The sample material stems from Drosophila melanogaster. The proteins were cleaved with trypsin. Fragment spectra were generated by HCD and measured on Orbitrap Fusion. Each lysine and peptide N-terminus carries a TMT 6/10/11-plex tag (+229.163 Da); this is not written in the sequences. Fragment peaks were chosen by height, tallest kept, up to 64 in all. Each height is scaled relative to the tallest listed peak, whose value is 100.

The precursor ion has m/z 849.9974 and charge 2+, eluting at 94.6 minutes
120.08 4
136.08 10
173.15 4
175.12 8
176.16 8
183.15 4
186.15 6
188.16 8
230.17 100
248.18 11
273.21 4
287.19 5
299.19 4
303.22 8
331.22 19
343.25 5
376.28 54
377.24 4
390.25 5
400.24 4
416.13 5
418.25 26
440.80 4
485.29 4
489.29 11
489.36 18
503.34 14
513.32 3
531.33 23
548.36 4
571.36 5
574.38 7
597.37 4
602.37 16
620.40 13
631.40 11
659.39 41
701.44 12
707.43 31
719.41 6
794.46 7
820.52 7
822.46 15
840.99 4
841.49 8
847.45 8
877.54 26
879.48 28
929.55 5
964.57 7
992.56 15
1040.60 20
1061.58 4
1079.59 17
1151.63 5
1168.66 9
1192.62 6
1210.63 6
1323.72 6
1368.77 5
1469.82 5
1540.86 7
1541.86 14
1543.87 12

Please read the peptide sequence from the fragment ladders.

For precursor m/z 849.9974 and charge 2+: neutral mass 1697.980 Da.

In the y series, reading runs from the C-terminus and begins at water plus a proton (19.018):
y1 376.28: +357.26 = K(+229.16)
y2 489.36: +113.08 = L/I
y3 620.40: +131.04 = M
y4 707.43: +87.03 = S
y5 820.52: +113.09 = L/I
y6 877.54: +57.02 = G
y7 1040.60: +163.06 = Y
y8 1168.66: +128.06 = Q
y10 1368.77: +200.11 = a gap consistent with L/I + S, or T + V
From the last y ion to the intact peptide (MH+): 330.22 = T with the terminal +229.16

b series (read from the N-terminus; start 1.007, a proton):
b1 331.22: +330.21 = T with the terminal +229.16
b2 418.25: +87.03 = S
b3 531.33: +113.08 = L/I
b4 659.39: +128.06 = Q
b5 822.46: +163.07 = Y
b6 879.48: +57.02 = G
b7 992.56: +113.08 = L/I
b8 1079.59: +87.03 = S
b9 1210.63: +131.04 = M
b10 1323.72: +113.09 = L/I
From: last b ion; to: whole peptide (MH+ - H2O); difference: 357.26 = K(+229.16)

Peptide matched to the spectrum: TSLQYGISMLK, computed mass 1697.979 Da. The mass differences alone cannot distinguish L from I.

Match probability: 0.99
Assignments: 136.08 [Imm-Y], 230.17 [whole tag], 303.22 [a1], 331.22 [b1], 376.28 [y1], 390.25 [a2], 400.24 [b2-H2O], 418.25 [b2], 489.36 [y2], 503.34 [a3], 513.32 [b3-H2O], 531.33 [b3], 620.40 [y3], 631.40 [a4], 659.39 [b4], 707.43 [y4], 794.46 [a5], 820.52 [y5], 822.46 [b5], 840.99 [precursor-H2O++], 841.49 [precursor-NH3++], 877.54 [y6], 879.48 [b6], 964.57 [a7], 992.56 [b7], 1040.60 [y7], 1061.58 [b8-H2O], 1079.59 [b8], 1151.63 [y8-NH3], 1168.66 [y8], 1192.62 [b9-H2O], 1210.63 [b9], 1323.72 [b10], 1368.77 [y10]